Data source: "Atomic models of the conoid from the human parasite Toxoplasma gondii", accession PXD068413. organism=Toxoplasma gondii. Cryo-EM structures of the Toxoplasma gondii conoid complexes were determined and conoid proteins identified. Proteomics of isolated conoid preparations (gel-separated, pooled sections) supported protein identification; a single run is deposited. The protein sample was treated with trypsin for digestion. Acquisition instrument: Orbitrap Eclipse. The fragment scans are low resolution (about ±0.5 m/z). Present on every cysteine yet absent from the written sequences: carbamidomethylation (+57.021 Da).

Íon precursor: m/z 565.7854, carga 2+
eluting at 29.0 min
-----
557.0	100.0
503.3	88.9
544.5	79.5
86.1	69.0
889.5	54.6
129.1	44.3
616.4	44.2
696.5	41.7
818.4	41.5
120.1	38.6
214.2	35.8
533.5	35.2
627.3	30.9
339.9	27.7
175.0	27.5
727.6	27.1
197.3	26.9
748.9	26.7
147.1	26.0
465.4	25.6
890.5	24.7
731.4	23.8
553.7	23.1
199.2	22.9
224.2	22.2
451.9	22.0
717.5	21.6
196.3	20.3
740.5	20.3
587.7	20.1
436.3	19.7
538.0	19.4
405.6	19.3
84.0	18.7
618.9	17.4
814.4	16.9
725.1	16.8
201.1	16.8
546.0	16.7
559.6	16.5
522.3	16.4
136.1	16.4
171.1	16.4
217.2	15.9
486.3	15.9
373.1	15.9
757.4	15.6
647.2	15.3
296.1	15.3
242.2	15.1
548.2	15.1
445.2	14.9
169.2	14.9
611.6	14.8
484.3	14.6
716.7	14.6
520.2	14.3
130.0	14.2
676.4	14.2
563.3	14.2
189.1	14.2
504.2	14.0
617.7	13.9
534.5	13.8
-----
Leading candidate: QLASDLPACR (99%)
PTMs: only the fixed ones | Formula: C46H79N15O16S | Theoretical neutral mass: 1129.5550 Da | Share of listed intensity explained: 34% | Bonds covered: 6 of 9 | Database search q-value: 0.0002 | Protein: Radical SAM domain-containing protein (TGME49_209790, S8GUM4) | Residues the ladder does not order: Q1-L2, P7-C9
Explained peaks: imm(L/I) (86.1), y1 (175.0), a2 (214.2), b2-H2O (224.2), b2 (242.2), y4 (503.3), y4 13C (504.2), precursor-H2O²⁺ (557.0), y5 (616.4), y6 (731.4), y7 (818.4), y8 (889.5), y8 13C (890.5)